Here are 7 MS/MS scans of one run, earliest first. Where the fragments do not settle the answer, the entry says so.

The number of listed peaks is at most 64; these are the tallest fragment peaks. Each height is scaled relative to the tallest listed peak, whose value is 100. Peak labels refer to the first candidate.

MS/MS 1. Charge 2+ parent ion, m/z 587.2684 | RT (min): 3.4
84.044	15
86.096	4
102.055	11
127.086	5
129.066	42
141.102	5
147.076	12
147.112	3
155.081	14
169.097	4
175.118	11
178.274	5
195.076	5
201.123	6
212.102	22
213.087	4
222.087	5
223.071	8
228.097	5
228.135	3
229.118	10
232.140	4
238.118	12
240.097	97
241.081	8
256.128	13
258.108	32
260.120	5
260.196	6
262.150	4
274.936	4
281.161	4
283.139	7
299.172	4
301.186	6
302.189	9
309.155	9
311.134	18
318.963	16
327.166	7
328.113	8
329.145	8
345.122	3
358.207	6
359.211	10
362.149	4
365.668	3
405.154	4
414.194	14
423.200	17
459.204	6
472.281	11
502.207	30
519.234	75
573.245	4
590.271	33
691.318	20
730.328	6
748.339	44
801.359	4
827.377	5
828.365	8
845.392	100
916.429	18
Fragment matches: {"175.118": "y1", "262.150": "y2", "519.234": "y4", "590.271": "y5", "691.318": "y6", "748.339": "y7", "845.392": "y8", "423.200": "y8++", "916.429": "y9", "258.108": "b2", "329.145": "b3", "405.154": "y3-NH3", "502.207": "y4-NH3", "573.245": "y5-NH3", "730.328": "y7-H2O", "365.668": "y7-H2O++", "827.377": "y8-H2O", "828.365": "y8-NH3", "414.194": "y8-H2O++", "240.097": "b2-H2O", "241.081": "b2-NH3", "311.134": "b3-H2O", "102.055": "a1", "127.086": "PG-CO internal", "141.102": "AP-CO internal", "155.081": "PG internal", "169.097": "AP internal", "238.118": "PGT-H2O internal", "256.128": "PGT internal", "327.166": "APGT internal", "345.122": "PC[Carbamidomethyl]S internal", "84.044": "Imm-E-H2O"}
Candidates, best first:
1) EQAPGTAPC[Carbamidomethyl]SR - 99%
PTMs: carbamidomethylation on C9
Theoretical neutral mass: 1172.5244 Da
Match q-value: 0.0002

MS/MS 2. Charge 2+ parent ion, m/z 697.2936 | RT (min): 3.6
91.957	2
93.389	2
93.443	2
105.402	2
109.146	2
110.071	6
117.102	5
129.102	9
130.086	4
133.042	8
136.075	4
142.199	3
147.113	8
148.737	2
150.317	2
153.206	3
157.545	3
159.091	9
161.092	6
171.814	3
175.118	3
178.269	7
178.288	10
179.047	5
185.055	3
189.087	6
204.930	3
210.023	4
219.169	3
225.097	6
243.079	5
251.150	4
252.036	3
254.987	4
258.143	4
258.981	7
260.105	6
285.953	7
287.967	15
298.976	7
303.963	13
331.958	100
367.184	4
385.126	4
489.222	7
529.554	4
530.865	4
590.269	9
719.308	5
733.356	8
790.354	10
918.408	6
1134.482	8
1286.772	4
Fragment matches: {"175.118": "y1", "489.222": "y4", "590.269": "y5", "719.308": "y6", "790.354": "y7", "918.408": "y8", "1134.482": "y10", "260.105": "b2", "133.042": "Imm-C(cam)"}
Candidates, best first:
1) VC[Carbamidomethyl]SEQAETGPC[Carbamidomethyl]R - 90%
PTMs: carbamidomethylation on C2 and carbamidomethylation on C11
Theoretical neutral mass: 1392.5762 Da
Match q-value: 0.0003

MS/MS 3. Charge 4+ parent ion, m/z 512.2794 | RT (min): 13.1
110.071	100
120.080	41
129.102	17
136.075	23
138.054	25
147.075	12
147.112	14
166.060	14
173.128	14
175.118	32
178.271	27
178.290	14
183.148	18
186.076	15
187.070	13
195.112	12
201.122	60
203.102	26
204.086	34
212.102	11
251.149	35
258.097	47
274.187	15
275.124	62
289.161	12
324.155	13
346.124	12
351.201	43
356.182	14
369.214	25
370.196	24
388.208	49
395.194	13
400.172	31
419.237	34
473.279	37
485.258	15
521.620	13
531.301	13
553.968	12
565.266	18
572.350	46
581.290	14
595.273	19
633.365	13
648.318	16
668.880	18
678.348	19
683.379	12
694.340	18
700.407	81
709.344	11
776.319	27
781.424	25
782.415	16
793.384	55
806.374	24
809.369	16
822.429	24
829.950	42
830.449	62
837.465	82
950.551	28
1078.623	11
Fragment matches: {"175.118": "y1", "274.187": "y2", "473.279": "y4", "572.350": "y5", "700.407": "y6", "837.465": "y7", "419.237": "y7++", "950.551": "y8", "781.424": "y14++", "829.950": "y15++", "251.149": "b2", "388.208": "b3", "485.258": "b4", "356.182": "b6++", "683.379": "y6-NH3", "370.196": "b3-H2O", "324.155": "PPE internal", "395.194": "PPEA internal", "581.290": "PPEASV internal", "110.071": "Imm-H", "830.449": "y15++ M+1"}
Candidates, best first:
1) IHHPPEASVQIHQVAQVR - 99%
PTMs: none
Theoretical neutral mass: 2045.0919 Da
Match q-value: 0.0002

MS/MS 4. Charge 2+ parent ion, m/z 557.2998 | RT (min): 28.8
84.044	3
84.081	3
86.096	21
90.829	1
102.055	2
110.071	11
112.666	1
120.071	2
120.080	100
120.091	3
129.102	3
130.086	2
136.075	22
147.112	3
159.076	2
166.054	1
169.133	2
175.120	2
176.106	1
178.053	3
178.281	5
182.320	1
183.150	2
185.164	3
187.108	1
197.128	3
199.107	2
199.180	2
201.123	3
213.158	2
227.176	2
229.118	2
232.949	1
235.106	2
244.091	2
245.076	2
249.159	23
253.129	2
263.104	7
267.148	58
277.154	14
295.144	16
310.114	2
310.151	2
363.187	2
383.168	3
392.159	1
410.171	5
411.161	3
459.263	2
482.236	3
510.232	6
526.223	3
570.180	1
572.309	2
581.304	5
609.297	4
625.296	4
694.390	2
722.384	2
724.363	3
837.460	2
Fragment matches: {"253.129": "y2", "310.151": "y3", "526.223": "y5", "625.296": "y6", "724.363": "y7", "277.154": "b2", "249.159": "a2", "310.114": "DGH internal", "411.161": "TDGH internal", "86.096": "Imm-L/I", "110.071": "Imm-H", "136.075": "Imm-Y"}
Candidates, best first:
1) YLIVVTDGHP - 85%
PTMs: none
Theoretical neutral mass: 1112.5866 Da
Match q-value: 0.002

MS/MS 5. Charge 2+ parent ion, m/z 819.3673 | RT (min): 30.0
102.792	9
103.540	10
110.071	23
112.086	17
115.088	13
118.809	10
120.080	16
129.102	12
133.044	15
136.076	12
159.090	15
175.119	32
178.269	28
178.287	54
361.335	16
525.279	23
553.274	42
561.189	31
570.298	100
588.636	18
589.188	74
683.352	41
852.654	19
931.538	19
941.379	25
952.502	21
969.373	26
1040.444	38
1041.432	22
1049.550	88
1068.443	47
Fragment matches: {"175.119": "y1", "570.298": "y6", "952.502": "y9", "1049.550": "y10", "525.279": "y10++", "683.352": "y12++", "589.188": "b4", "969.373": "b7", "1068.443": "b8", "553.274": "y6-NH3", "561.189": "a4", "941.379": "a7", "1040.444": "a8", "112.086": "Imm-R-NH3", "133.044": "Imm-C(cam)", "159.090": "Imm-W"}
Candidates, best first:
1) C[Pyro-carbamidomethyl]EC[Carbamidomethyl]RPPWVPGPSGR - 40%

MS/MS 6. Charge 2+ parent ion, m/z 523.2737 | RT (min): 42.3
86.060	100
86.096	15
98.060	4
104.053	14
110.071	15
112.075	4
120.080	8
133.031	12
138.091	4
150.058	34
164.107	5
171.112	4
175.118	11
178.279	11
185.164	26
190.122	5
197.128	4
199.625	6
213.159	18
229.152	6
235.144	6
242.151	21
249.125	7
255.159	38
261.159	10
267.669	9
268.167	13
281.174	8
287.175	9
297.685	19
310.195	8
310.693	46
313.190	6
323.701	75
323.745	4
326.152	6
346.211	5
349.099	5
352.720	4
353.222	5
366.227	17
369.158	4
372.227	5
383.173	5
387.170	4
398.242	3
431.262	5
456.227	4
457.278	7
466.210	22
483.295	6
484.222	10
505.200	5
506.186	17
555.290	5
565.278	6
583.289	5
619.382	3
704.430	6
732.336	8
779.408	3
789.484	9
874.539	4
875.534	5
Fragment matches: {"150.058": "y1", "249.125": "y2", "732.336": "y7", "213.159": "b2", "779.408": "b8-H2O", "185.164": "a2", "86.096": "Imm-L/I", "104.053": "Imm-M"}
Candidates, best first:
1) VLTPPMGTVM - 65%

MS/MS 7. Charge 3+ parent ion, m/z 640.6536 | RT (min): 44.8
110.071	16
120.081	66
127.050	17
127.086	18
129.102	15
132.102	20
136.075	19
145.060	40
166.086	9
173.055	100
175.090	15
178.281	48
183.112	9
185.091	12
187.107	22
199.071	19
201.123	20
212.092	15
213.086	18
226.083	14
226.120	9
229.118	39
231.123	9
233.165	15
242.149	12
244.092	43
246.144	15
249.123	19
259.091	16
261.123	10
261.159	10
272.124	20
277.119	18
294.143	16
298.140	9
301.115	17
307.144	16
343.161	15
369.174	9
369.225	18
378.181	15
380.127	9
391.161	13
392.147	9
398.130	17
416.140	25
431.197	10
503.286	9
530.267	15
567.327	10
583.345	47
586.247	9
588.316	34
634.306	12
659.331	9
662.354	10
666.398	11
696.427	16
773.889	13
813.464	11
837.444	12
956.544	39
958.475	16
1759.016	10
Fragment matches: {"132.102": "y1", "246.144": "y2", "173.055": "b2", "244.092": "b3", "301.115": "b4", "416.140": "b5", "586.247": "b7", "229.118": "y2-NH3", "226.083": "b3-H2O", "398.130": "b5-H2O", "634.306": "b13-H2O++", "145.060": "a2", "272.124": "GDV internal", "343.161": "AGDV internal", "391.161": "FEN internal", "110.071": "Imm-H", "120.081": "Imm-F"}
Candidates, best first:
1) DGAGDVAFVKHSTIFENL - 90%
PTMs: none
Theoretical neutral mass: 1918.9425 Da
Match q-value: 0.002

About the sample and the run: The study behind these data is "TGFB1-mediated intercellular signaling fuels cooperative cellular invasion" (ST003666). Sampled organism(s): Homo sapiens. Conditions of this sample: material: conditioned medium; strain: follower subpopulation. The enzyme used for digestion was trypsin. Instrument = Thermo Orbitrap Fusion Lumos Tribrid; fragmentation = HCD.